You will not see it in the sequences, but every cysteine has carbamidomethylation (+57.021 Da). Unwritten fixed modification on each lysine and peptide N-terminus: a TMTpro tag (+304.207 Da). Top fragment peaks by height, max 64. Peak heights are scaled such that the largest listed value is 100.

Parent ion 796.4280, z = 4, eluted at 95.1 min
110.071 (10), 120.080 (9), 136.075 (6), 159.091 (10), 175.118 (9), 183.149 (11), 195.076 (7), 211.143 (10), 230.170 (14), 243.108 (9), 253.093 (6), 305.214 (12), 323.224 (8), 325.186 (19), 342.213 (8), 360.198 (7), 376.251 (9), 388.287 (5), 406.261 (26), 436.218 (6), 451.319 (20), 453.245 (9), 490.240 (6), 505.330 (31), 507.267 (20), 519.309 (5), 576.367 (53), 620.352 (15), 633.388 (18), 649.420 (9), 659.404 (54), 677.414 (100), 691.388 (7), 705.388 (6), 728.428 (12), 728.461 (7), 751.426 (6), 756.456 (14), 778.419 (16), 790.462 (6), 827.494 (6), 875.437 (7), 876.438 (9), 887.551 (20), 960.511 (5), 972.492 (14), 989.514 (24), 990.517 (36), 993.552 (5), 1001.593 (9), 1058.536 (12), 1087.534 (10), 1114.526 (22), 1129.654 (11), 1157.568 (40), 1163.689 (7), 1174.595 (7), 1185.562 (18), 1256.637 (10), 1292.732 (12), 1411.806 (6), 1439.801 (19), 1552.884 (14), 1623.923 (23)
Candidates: {"APEKEEFLAWQHDLEANDK": "99%"}
PTMs: only the fixed ones | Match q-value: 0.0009 | Protein: 5'-AMP-activated protein kinase subunit beta-1 (Prkab1, Q9R078) | Protein positions: 54-72 | Stretches of unproven order: P2-E5, W10-D13, L14-E15, A16-D18
Fragment assignments:
| m/z | ion |
|---|---|
| 451.319 | y1 |
| 751.426 | y4 |
| 993.552 | y6 |
| 376.251 | b1 |
| 1163.689 | b5 |
| 1292.732 | b6 |
| 1439.801 | b7 |
| 1552.884 | b8 |
| 1623.923 | b9 |
| 1411.806 | a7 |
| 110.071 | immonium H |
| 120.080 | immonium F |
| 159.091 | immonium W |
| 305.214 | tag ion |

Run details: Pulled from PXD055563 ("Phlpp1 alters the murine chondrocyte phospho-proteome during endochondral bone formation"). In terms of species, the sample is from Mus musculus. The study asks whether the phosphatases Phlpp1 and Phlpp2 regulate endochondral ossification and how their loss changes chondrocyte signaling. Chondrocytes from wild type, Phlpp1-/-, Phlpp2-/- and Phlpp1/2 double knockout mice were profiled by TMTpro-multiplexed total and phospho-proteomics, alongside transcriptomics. enzyme=trypsin. Spectrometer: Orbitrap Fusion Lumos.